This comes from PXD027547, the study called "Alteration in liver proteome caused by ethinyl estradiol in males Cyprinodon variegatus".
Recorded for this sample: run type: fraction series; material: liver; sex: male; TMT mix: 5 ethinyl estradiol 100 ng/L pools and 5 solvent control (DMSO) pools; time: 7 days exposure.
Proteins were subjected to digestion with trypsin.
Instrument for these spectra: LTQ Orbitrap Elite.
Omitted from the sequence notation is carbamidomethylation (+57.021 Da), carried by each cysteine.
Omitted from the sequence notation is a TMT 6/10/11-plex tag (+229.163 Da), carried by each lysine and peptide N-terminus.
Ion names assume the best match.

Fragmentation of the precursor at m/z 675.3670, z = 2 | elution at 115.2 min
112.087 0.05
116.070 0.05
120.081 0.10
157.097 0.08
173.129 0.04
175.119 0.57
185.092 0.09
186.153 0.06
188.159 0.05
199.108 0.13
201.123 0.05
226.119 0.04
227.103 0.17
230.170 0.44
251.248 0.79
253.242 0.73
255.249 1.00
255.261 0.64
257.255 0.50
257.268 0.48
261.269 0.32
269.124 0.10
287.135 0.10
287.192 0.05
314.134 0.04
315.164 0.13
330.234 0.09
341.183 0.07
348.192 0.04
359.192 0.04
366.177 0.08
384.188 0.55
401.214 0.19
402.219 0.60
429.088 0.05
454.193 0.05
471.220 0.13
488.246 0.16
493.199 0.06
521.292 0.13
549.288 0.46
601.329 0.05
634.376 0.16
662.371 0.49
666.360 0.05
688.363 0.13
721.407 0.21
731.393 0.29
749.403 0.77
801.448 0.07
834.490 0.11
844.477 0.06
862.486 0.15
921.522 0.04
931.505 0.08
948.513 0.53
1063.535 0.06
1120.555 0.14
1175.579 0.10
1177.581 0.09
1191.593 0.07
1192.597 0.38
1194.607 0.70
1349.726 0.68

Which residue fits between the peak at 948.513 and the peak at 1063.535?
Spacing 115.022 -> aspartate (D), residue mass 115.027.

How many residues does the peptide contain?
The peptide is 10 residues long.

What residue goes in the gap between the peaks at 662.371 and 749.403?
Measured gap 87.032 versus residue mass 87.032: a match to serine (S).

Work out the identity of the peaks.
175.119 y(1)+; 401.214 y(3)+; 488.246 y(4)+; 601.329 y(5)+; 688.363 y(6)+; 801.448 y(7)+; 948.513 y(8)+; 1063.535 y(9)+; 287.192 b(1)+; 402.219 b(2)+; 549.288 b(3)+; 662.371 b(4)+; 749.403 b(5)+; 862.486 b(6)+; 287.135 y(2)-NH3+; 384.188 y(3)-NH3+; 471.220 y(4)-NH3+; 731.393 b(5)-H2O+; 844.477 b(6)-H2O+; 931.505 b(7)-H2O+; 521.292 a(3)+; 634.376 a(4)+; 721.407 a(5)+; 834.490 a(6)+; 666.360 precursor-H2O++; 1349.726 precursor+; 314.134 internal SPE; 348.192 internal FLS; 112.087 R-NH3 immonium; 120.081 F immonium; 230.170 cleaved tag

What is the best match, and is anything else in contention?
GDFLSISPER (0.99)

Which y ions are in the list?
y1, y3, y4, y5, y6, y7, y8 and y9.

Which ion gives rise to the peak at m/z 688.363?
The peak at m/z 688.363 is y(6)+: the last 6 residues (SISPER), charge 1+.

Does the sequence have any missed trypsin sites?
Missed sites: 0.

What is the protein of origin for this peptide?
Dolichyl-diphosphooligosaccharide--protein glycosyltransferase subunit DAD1 (A0A3Q2CPQ4), residues 83 to 92.